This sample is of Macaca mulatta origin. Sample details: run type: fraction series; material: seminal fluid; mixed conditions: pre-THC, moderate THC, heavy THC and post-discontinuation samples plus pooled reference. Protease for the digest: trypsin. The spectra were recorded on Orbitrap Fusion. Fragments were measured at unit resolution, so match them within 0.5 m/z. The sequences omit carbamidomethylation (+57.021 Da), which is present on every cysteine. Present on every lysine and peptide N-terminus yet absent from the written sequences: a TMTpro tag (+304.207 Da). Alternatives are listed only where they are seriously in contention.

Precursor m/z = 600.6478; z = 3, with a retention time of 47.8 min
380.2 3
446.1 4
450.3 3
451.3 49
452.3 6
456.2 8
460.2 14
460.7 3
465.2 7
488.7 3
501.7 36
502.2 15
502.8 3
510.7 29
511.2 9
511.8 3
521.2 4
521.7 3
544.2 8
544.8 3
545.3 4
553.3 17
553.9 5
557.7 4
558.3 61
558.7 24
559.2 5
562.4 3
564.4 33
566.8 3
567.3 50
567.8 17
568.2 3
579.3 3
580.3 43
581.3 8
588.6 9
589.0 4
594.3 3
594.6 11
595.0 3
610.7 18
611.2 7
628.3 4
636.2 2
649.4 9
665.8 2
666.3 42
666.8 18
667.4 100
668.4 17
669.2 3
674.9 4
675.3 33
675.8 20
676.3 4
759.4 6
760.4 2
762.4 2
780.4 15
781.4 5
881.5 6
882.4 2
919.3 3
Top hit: HADMCTLSEK
Confidence: very strong
Elemental formula: C63[13C]14H128N16[15N]4O24S2
Calculated monoisotopic mass: 1798.9203 Da
Explained intensity: 67%
Bond coverage: 7 of 9
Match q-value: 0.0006
Specificity: one end was not made by the enzyme
Peaks accounted for: y1 at 451.3; y2 at 580.3; y3 at 667.4; y4 at 780.4; y5 at 881.5; b3 at 628.3; b4 at 759.4; b5 at 919.3; b5²⁺ at 460.2; b6²⁺ at 510.7; b7²⁺ at 567.3; b8²⁺ at 610.7; b9²⁺ at 675.3; y2-H2O at 562.4; y3-H2O at 649.4; b6-H2O²⁺ at 501.7; b7-H2O²⁺ at 558.3; b9-H2O²⁺ at 666.3; prec-H2O³⁺ at 594.6; y1 isotope at 452.3; y2 isotope at 581.3; y3 isotope at 668.4; b4 isotope at 760.4; y4 isotope at 781.4; y5 isotope at 882.4